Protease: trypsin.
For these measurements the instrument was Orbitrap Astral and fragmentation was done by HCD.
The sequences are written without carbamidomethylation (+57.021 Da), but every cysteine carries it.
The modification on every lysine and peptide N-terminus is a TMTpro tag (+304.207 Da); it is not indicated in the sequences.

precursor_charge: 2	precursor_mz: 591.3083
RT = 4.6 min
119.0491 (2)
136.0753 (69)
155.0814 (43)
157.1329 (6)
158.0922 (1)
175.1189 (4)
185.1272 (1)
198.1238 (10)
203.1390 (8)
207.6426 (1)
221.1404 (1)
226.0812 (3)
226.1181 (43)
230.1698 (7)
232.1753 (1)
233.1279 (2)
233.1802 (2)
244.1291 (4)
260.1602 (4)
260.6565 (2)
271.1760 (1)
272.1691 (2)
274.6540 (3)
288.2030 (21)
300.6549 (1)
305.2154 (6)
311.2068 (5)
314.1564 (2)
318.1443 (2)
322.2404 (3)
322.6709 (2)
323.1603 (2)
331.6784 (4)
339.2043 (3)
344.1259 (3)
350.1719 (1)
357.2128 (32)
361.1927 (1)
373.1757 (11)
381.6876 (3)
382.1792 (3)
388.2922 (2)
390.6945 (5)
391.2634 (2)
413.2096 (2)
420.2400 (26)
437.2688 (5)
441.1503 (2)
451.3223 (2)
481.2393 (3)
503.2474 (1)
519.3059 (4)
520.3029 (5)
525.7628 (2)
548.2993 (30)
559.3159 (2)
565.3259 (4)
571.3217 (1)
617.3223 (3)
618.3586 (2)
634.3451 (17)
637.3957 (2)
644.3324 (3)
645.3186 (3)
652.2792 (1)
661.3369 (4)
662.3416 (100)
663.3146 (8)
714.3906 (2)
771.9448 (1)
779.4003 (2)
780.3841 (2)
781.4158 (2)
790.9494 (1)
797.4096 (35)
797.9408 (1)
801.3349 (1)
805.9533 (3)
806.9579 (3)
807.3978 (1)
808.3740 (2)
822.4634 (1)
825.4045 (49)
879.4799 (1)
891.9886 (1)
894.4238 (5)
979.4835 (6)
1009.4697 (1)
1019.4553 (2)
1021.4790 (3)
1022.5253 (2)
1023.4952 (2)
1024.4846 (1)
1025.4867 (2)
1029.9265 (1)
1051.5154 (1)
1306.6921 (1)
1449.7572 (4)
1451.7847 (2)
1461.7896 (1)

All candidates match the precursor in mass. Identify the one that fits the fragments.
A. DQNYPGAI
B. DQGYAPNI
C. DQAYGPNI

A
Ion matches (b and y): 8 for A, 2 for B and 2 for C.

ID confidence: 0.99
Fragment assignments: b3 662.3416, imm Y 136.0753, b4 825.4045, int PGA 226.1181, int PG 155.0814, a4 797.4096, y4 357.2128, b2 548.2993, b1 420.2400, a3 634.3451, y2 203.1390, cleaved tag 305.2154, b6 979.4835, a2 520.3029, y3 260.1602, b3-NH3 645.3186, y4-H2O 339.2043, b3-H2O 644.3324, int YPG 318.1443, b4-NH3 808.3740, b4-H2O 807.3978, y2-H2O 185.1272